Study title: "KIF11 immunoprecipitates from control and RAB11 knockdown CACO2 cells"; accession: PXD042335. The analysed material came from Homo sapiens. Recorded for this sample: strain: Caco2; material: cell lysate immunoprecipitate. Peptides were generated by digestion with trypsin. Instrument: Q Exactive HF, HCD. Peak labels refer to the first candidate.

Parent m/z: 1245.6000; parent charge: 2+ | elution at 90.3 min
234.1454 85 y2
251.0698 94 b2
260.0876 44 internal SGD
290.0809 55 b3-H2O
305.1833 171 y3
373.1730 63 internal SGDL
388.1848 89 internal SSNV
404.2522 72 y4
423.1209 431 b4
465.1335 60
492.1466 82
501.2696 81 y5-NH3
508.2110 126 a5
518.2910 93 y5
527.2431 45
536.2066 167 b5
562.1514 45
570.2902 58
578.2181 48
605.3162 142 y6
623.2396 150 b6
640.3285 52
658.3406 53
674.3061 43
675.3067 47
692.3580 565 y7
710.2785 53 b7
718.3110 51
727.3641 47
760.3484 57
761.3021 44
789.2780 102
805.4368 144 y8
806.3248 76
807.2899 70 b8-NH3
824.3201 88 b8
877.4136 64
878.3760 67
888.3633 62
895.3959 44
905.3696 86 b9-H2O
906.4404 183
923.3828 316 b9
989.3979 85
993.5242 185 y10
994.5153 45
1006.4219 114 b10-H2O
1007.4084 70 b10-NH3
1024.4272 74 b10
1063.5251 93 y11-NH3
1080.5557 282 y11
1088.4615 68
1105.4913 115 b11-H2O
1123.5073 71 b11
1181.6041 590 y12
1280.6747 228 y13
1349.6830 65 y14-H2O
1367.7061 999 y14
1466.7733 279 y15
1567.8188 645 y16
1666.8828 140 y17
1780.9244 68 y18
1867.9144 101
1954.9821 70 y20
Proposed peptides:
* M(+31.99)SGDLSSNVTVSVTSSTISSNVASK (confidence 90%)
PTMs: dioxidation on M1; Molecular formula: C99H172N28O44S; Monoisotopic mass: 2489.1803 Da; Explained intensity: 82%; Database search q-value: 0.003; Organism: Homo sapiens